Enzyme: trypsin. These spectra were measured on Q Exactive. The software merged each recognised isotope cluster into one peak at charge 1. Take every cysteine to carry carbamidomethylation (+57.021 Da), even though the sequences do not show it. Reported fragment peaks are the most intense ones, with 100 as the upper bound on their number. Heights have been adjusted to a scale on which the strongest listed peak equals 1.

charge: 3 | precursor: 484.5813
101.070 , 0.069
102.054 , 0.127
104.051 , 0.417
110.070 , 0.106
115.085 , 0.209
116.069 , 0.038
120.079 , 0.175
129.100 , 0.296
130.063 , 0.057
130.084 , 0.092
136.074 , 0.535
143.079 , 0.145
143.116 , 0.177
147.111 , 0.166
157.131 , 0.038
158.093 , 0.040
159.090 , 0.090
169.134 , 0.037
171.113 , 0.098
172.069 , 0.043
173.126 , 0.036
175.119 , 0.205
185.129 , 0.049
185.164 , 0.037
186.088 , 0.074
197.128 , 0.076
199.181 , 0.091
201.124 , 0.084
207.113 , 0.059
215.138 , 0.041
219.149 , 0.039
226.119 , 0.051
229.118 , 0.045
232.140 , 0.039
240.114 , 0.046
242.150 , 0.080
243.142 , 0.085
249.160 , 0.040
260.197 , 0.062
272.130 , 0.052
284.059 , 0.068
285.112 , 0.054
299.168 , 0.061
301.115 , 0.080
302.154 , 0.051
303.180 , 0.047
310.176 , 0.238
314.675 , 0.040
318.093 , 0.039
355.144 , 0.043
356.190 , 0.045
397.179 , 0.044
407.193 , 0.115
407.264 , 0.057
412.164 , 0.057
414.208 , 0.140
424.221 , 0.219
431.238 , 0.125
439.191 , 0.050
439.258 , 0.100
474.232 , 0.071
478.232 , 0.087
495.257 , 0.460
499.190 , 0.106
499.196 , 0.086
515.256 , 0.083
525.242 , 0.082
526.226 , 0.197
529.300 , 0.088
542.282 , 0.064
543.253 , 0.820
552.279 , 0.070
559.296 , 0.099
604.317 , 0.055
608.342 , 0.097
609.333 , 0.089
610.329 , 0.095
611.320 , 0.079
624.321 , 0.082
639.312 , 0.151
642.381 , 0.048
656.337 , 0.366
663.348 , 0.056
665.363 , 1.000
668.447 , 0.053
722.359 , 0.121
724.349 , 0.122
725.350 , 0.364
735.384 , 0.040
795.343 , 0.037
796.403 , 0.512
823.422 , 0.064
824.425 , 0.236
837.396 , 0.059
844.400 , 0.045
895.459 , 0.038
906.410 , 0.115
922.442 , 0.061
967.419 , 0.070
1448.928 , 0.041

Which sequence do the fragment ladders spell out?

At charge 3+, a precursor m/z of 484.5813 gives a neutral mass of 1450.722 Da.

y ions: C-terminus first, starting mass water plus a proton (19.018):
y1 147.111: +128.093 = K
y2 310.176: +163.065 = Y
y3 424.221: +114.045 = N
y4 495.257: +71.036 = A
y5 608.342: +113.085 = L/I
y6 665.363: +57.021 = G
y7 796.403: +131.040 = M
Whole peptide (MH+) minus the last y ion: 655.33 = residues left unassigned

The b series goes from the N-terminus, and its starting value is a proton (1.007):
b2 243.142: +242.135 = a gap (could be E + L/I, or K + N, in either order)
b4 414.208: +171.066 = a gap (could be G + N, in either order)
b5 543.253: +129.045 = E
b6 656.337: +113.084 = L/I
b8 844.400: +188.063 = a gap (could be G + M, or S + T, in either order)

That gives [242.135][171.066]ELMGLANYK; these steps do not settle the rest. L stands for leucine or isoleucine, which have the same mass.

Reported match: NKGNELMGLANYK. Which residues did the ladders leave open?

NK weighs 242.138, for the gap of 242.135.
GN weighs 171.064, for the gap of 171.066.
The whole peptide comes to 1450.724 Da, against 1450.722 measured.

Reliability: 99%
Peak labels:
* 665.36 = y6
* 543.25 = b5
* 136.07 = Y immonium
* 796.40 = y7
* 495.26 = y4
* 104.05 = M immonium
* 656.34 = b6
* 310.18 = y2
* 424.22 = y3
* 526.23 = b5-NH3
* 147.11 = y1
* 639.31 = b6-NH3
* 414.21 = b4
* 102.05 = E immonium
* 407.19 = y3-NH3
* 171.11 = GL internal
* 608.34 = y5
* 130.08 = y1-NH3
* 478.23 = y4-NH3
* 243.14 = b2
* 515.26 = a5
* 525.24 = b5-H2O
* 301.12 = GNE internal
* 242.15 = GLA internal
* 186.09 = AN internal
* 272.13 = b5++
* 226.12 = b2-NH3
* 302.15 = LMG internal
* 185.13 = LA internal
* 844.40 = b8
* 397.18 = b4-NH3
* 158.09 = AN-CO internal